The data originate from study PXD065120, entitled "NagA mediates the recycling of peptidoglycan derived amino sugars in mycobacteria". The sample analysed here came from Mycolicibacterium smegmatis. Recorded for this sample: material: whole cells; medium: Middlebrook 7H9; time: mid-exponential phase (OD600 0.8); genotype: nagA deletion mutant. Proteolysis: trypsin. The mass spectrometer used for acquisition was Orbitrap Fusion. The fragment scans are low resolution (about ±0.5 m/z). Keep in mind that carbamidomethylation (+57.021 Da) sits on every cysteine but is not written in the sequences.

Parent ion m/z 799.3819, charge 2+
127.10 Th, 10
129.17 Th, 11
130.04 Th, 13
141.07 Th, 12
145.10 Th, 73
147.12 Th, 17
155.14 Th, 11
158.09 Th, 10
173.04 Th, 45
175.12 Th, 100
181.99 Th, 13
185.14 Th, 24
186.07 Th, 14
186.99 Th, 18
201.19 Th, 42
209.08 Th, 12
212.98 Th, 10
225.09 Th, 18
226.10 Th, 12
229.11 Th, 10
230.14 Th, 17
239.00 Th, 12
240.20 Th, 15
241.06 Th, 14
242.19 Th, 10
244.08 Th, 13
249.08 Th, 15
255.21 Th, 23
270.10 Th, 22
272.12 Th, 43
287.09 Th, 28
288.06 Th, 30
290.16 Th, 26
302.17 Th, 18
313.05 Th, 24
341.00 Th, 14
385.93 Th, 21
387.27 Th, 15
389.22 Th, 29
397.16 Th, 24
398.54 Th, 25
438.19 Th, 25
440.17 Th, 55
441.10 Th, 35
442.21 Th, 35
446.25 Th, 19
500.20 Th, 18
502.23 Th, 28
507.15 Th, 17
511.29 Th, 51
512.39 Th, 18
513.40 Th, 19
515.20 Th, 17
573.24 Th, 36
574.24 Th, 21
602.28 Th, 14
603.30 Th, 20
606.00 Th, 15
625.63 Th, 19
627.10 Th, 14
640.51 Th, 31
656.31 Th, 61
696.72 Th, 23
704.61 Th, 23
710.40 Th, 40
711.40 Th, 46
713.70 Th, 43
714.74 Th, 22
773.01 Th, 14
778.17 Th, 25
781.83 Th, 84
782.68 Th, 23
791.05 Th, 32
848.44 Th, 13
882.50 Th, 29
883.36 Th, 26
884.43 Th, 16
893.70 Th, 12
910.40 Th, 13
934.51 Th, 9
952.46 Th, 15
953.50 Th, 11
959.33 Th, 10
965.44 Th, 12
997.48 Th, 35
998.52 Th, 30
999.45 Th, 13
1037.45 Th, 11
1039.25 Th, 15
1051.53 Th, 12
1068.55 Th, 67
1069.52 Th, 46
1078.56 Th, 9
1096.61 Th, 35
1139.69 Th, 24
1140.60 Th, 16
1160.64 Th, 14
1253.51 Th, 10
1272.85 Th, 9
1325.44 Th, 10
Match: TADGNAADTAHALVDR
Confidence: 0.99
Mods: none
Formula: C64H104N22O26
Theoretical neutral mass: 1596.7492 Da
Error: +0.0 ppm
Explained intensity: 37%
Bond coverage: 13 of 15
Source protein: Fatty acid synthase (MSMEI_4637, I7GCU8)
Protein positions: 22-37
Organism: Mycolicibacterium smegmatis
Measured neutral mass: 1596.749 Da
Matched peaks: a2 at 145.10, b2-18 at 155.14, y1-17 at 158.09, b2 at 173.04, y1 at 175.12, b3-18 at 270.10, y2-18 at 272.12, b3 at 288.06, y2 at 290.16, y3 at 389.22, y4 or a6 at 502.23, y5 at 573.24, y13^2 at 656.31, y6 at 710.40, y14^2 at 713.70, y8 at 882.50, y9 at 997.48, y10-17 at 1051.53, y10 at 1068.55, y10 isotope at 1069.52, b12 at 1096.61, y11 at 1139.69, y11 isotope at 1140.60, y12 at 1253.51